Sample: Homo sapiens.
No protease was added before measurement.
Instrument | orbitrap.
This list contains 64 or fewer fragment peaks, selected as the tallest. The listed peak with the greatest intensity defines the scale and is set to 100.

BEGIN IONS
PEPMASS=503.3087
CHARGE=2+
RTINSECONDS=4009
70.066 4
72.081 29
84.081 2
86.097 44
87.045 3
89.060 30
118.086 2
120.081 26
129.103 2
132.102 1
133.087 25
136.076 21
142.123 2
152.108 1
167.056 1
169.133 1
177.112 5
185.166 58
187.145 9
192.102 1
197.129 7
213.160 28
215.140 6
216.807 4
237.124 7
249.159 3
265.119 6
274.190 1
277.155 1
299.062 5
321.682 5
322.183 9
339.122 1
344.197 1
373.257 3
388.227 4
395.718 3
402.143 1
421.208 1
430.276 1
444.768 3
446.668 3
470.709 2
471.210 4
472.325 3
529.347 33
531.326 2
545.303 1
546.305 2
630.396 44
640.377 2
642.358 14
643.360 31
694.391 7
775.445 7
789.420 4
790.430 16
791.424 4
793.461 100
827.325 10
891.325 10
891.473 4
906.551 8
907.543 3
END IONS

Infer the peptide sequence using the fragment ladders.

The neutral mass calculated from the precursor m/z 503.3087 and charge 2+ is 1004.603 Da.

y ladder, read from the C-terminal end, beginning with water plus a proton (19.018):
y1 118.086: +99.068 = V
y2 274.190: +156.104 = R
y3 373.257: +99.067 = V
y4 472.325: +99.068 = V
y5 529.347: +57.022 = G
y6 630.396: +101.049 = T
y7 793.461: +163.065 = Y
y8 906.551: +113.090 = L/I
Whole peptide (MH+) minus the last y ion: 99.06 = V

The matching sequence is VLYTGVVRV, which has a calculated mass of 1004.602 Da. The ladders do not distinguish L from I.

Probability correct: 0.99
Marked peaks: Imm-V 72.08 | Imm-L/I 86.10 | y1 118.09 | Imm-Y 136.08 | a2 185.17 | b2 213.16 | int. YT-CO 237.12 | int. LY-CO 249.16 | int. YT 265.12 | y2 274.19 | int. LY 277.16 | y3 373.26 | y7-H2O++ 388.23 | int. YTGV 421.21 | b8++ 444.77 | y4 472.33 | y5 529.35 | y6 630.40 | y7-H2O 775.45 | y7 793.46 | y8 906.55